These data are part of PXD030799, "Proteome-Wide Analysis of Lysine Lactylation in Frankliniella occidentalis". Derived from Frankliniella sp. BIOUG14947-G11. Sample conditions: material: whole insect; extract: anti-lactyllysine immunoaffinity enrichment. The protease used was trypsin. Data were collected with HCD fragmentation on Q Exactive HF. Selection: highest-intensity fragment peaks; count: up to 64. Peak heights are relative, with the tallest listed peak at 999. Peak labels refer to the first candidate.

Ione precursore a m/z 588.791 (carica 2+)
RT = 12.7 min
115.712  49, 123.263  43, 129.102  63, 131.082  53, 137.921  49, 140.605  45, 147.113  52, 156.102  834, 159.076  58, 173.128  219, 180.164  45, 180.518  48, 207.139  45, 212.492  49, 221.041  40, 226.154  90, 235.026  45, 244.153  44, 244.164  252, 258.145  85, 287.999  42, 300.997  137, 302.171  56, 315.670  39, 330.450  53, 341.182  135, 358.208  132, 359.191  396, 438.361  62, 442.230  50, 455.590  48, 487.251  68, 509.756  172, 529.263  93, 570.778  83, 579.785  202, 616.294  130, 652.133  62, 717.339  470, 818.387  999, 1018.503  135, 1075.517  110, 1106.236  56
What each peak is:
ion	m/z
y1	147.113
y2	244.164
y3	358.208
y4	487.251
y5	616.294
y6	717.339
y7	818.387
y8	1018.503
y8^2	509.756
y9	1075.517
b2	159.076
b3	359.191
y1-H2O	129.102
y2-H2O	226.154
y9-H2O^2	529.263
b3-H2O	341.182
b4-H2O	442.230
a2	131.082
parent-H2O^2	579.785
internal GK(+72.02)	258.145
internal K(+72.02)T	302.171
ID: TGK(+72.02)TTEENPK [0.90]
Modifications: lactylation on K3 | Formula: C48H81N13O21 | Share of listed intensity explained: 64% | Backbone bonds with an ion: 9 of 9 | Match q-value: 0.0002 | Measured neutral mass: 1175.567 Da | Order not fixed by the main ion series: none